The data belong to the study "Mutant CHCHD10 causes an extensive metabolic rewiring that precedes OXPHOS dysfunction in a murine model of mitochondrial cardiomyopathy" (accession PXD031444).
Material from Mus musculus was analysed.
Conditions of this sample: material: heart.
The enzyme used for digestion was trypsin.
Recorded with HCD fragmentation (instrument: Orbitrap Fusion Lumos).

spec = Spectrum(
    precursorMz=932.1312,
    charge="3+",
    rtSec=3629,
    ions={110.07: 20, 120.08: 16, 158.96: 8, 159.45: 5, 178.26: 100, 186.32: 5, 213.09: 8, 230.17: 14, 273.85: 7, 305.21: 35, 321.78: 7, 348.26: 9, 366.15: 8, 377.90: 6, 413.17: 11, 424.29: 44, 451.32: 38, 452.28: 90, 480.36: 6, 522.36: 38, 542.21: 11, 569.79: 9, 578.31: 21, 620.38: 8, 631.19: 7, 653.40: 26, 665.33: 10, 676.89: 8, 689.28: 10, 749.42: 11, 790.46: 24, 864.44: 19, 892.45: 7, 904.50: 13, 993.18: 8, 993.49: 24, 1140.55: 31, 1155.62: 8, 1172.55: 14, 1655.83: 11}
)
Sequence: (tmtpro)-FPAEDEFPDLSSHNNHMAK(tmtpro) (firm)
Molecular formula: C111[13C]14H186N28[15N]4O38S
Calculated monoisotopic mass: 2793.3678 Da
Matched intensity: 73%
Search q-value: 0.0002
Source protein: Creatine kinase B-type (Ckb, Q04447)
Order taken from the database: P2-A3, P8-L10, H13-N14
Fragment assignments: 451.32 is y1 +K(tmtpro), 522.36 is y2 +A, 653.40 is y3 +M, 790.46 is y4 +H, 904.50 is y5 +N, 1155.62 is y7 +HN, 578.31 is y7^2+, 665.33 is y9^2+ +SS, 452.28 is b1 +(tmtpro)-F, 620.38 is b3 +PA, 749.42 is b4 +E, 864.44 is b5 +D, 993.49 is b6 +E, 1140.55 is b7 +F, 1172.55 is b18^2+, 569.79 is y7-NH3^2+, 892.45 is y13-H2O^2+, 424.29 is a1, 213.09 is internal PD, 366.15 is internal HNN, 413.17 is internal PAED, 542.21 is internal PAEDE, 689.28 is internal PAEDEF, 110.07 is imm. H, 120.08 is imm. F, 305.21 is whole tag